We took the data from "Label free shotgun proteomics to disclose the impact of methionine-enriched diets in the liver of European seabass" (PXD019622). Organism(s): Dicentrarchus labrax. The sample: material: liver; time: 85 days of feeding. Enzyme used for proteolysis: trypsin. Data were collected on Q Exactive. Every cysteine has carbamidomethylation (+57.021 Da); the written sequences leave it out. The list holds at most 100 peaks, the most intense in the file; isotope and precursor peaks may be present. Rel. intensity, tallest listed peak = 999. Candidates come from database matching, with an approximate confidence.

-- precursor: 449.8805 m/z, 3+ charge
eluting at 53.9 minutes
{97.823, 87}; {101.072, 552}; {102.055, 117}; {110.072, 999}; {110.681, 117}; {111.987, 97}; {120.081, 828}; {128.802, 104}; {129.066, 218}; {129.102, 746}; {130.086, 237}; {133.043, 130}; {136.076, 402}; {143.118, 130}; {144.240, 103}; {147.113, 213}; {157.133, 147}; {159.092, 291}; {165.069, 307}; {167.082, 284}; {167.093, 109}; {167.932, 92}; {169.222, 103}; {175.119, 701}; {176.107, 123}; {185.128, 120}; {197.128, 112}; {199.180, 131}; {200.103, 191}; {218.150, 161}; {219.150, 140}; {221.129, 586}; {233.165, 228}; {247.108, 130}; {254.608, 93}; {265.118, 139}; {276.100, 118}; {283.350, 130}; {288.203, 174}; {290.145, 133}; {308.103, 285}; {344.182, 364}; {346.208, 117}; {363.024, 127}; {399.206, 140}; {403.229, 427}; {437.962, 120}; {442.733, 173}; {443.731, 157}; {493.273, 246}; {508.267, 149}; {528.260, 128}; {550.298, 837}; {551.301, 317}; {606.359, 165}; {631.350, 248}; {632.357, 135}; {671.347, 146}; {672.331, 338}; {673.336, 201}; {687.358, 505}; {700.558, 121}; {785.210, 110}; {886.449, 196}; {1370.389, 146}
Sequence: M(ox)QWAQHFIDR 99%
PTMs: oxidation on M1 | Monoisotopic mass: 1346.6190 Da | Explained intensity: 43% | Bond coverage: 7 of 9 | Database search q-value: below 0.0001 | Protein match: Maleylacetoacetate isomerase (gstz1, A0A8P4G375) | Protein positions: 128-137 | Measured neutral mass: 1346.620 Da | Residues the ladder does not order: M1-Q2, A4-Q5
Peak assignments:
- immonium Q, 101.072
- immonium H, 110.072
- immonium F, 120.081
- immonium W, 159.092
- y(1), 175.119
- b(2), 276.100
- y(2), 290.145
- y(5)(2+), 344.182
- y(6)-H2O(2+), 399.206
- y(3), 403.229
- y(7)(2+), 443.731
- y(8)-NH3(2+), 528.260
- y(4), 550.298
- y(4) isotope, 551.301
- y(5), 687.358
- y(7), 886.449